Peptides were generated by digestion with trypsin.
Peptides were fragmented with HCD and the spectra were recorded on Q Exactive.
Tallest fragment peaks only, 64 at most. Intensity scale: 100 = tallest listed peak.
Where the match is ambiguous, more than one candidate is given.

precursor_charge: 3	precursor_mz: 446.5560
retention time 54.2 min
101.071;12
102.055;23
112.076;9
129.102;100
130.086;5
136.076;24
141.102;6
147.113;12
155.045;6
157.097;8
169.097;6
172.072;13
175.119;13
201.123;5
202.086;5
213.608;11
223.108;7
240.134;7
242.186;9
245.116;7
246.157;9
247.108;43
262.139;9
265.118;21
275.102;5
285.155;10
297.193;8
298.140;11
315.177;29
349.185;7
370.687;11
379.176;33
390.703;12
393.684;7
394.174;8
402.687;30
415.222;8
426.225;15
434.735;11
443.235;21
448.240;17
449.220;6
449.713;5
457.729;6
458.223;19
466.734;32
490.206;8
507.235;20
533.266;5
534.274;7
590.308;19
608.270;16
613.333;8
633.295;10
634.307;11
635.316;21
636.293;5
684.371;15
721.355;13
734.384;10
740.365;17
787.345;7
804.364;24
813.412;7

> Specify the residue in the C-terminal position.
R, that is, arginine.

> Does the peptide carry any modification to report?
Yes, it carries oxidation on M10.

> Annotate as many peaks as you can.
101.071	imm Q
102.055	a1
136.076	imm Y
175.119	y1
265.118	a2
275.102	b2-H2O
297.193	int. KPA
298.140	int. PAE
315.177	y3-CH4SO
349.185	y9³⁺
370.687	y7-CH4SO²⁺
379.176	y3
393.684	y7-H2O²⁺
394.174	y7-NH3²⁺
402.687	y7²⁺
434.735	y8-CH4SO²⁺
443.235	y4-CH4SO
457.729	y8-H2O²⁺
458.223	y8-NH3²⁺
466.734	y8²⁺
490.206	y4-NH3
507.235	y4
613.333	b5-H2O
684.371	b6-H2O
740.365	y7-CH4SO
787.345	y7-NH3
804.364	y7
813.412	b7-H2O

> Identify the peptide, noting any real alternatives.
EYIKPAEQGM(+15.99)R, 99%